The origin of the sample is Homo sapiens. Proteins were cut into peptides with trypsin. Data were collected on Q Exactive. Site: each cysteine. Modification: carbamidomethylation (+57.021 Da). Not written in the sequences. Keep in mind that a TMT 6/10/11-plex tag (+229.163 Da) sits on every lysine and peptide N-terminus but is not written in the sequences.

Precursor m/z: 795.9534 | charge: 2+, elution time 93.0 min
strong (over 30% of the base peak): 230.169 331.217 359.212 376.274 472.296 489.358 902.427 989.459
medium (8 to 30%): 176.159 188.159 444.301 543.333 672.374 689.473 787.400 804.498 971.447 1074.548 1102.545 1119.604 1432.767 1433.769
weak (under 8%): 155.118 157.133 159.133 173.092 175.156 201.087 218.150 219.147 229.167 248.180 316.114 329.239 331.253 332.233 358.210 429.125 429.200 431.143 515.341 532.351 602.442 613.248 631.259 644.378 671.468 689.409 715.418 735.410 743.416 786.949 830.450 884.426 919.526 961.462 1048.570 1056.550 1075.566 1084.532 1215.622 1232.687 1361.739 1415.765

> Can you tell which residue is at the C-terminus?
Lysine, i.e. K.

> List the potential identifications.
ELAEDDSILK (99%)

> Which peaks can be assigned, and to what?
173.092 internal AE-CO | 201.087 internal AE | 230.169 intact tag | 316.114 internal AED | 331.217 a1 | 359.212 b1 | 376.274 y1 | 429.200 internal LAED | 444.301 a2 | 472.296 b2 | 489.358 y2 | 515.341 a3 | 543.333 b3 | 602.442 y3 | 644.378 a4 | 671.468 y4-H2O | 672.374 b4 | 689.473 y4 | 786.949 prec-H2O++ | 787.400 b5 | 804.498 y5 | 902.427 b6 | 919.526 y6 | 961.462 a7 | 971.447 b7-H2O | 989.459 b7 | 1048.570 y7 | 1074.548 a8 | 1084.532 b8-H2O | 1102.545 b8 | 1119.604 y8 | 1215.622 b9 | 1232.687 y9

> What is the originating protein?
ATP synthase F(0) complex subunit e, mitochondrial (ATP5ME, P56385), residues 60 to 69.

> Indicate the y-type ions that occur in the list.
y1, y2, y3, y4, y5, y6, y7, y8 and y9.

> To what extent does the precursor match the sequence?
The theoretical m/z is 795.9532, which gives an error of +0.3 ppm.

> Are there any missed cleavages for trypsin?
Zero missed sites.